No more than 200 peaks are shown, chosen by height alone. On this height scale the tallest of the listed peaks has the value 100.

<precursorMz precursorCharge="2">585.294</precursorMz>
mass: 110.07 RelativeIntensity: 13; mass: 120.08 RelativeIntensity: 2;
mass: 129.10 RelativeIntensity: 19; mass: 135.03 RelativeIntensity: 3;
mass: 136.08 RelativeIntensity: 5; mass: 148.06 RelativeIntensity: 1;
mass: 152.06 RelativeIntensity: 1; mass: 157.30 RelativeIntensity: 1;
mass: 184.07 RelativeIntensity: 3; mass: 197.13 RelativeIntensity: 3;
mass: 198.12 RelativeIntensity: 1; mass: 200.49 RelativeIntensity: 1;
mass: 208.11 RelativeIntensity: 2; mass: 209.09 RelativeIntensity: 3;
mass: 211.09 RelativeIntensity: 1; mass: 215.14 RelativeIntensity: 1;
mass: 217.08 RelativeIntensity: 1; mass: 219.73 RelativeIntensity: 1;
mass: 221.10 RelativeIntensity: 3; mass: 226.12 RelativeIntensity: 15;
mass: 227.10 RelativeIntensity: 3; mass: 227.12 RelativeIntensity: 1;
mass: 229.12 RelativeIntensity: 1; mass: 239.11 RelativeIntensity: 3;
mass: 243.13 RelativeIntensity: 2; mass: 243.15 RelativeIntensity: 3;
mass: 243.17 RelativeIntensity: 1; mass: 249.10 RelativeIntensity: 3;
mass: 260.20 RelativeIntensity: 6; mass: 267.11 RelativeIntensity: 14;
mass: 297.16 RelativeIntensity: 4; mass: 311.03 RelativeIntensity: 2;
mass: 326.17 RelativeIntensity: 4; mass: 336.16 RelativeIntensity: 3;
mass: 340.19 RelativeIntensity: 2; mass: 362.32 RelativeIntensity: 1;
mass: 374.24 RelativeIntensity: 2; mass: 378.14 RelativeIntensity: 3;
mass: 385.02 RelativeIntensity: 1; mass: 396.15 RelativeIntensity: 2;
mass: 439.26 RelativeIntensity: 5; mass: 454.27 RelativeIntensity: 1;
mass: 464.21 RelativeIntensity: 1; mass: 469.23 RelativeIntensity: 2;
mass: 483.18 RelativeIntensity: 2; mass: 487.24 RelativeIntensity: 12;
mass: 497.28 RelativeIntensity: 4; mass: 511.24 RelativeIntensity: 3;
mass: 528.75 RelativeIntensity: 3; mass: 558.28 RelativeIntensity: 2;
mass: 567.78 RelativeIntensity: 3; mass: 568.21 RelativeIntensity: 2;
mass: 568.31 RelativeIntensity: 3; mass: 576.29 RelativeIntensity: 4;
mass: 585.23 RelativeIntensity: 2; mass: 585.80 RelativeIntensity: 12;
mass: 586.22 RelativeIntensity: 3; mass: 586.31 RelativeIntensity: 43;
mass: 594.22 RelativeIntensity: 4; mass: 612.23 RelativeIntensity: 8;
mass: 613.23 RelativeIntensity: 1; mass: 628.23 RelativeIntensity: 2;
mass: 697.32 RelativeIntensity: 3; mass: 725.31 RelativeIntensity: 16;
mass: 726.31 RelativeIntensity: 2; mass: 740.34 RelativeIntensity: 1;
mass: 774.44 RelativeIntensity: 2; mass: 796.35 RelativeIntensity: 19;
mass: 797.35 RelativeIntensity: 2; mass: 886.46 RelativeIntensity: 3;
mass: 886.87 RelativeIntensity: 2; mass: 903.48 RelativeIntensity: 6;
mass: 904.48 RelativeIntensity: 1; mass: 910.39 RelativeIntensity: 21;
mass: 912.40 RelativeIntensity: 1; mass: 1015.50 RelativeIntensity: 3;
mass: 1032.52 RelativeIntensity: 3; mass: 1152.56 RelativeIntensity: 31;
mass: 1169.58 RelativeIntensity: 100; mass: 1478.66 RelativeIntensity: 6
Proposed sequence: HEESELANKL (prob. 0.99)
Modifications: none; Theoretical neutral mass: 1168.5724 Da; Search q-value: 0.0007; From protein: CCAAT/enhancer-binding protein zeta (CEBPZ, Q03701); Precursor neutral mass: 1168.573 Da
Ions assigned: y_2 at 260.20 | y_3 at 374.24 | y_7 at 774.44 | y_8 at 903.48 | y_9 at 1032.52 | b_2 at 267.11 | b_3 at 396.15 | b_4 at 483.18 | b_5 at 612.23 | b_6 at 725.31 | b_7 at 796.35 | b_8 at 910.39 | y_2-NH3 at 243.17 | y_8-NH3 at 886.46 | y_9-NH3 at 1015.50 | b_2-H2O at 249.10 | b_3-H2O at 378.14 | b_5-H2O at 594.22 | b_9-NH3++ at 511.24 | a_2 at 239.11 | a_6 at 697.32 | p-H2O++ at 576.29 | p at 1169.58 | immonium H at 110.07 | b_5 isotope at 613.23 | b_6 isotope at 726.31 | b_7 isotope at 797.35 | y_8 isotope at 904.48

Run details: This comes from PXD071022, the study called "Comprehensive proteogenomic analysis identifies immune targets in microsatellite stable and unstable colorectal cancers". Origin (species): Homo sapiens. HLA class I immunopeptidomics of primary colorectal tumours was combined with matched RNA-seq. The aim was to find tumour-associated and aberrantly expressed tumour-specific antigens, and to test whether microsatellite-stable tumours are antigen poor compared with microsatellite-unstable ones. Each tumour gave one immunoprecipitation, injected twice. Conditions of this sample: material: primary tumor tissue (colon); clinical group: colorectal adenocarcinoma; extract: HLA class I peptides (W6/32 immunoprecipitation). Was there a digestion step? No, the peptides were measured without protease treatment. Spectrometer: Orbitrap Ascend.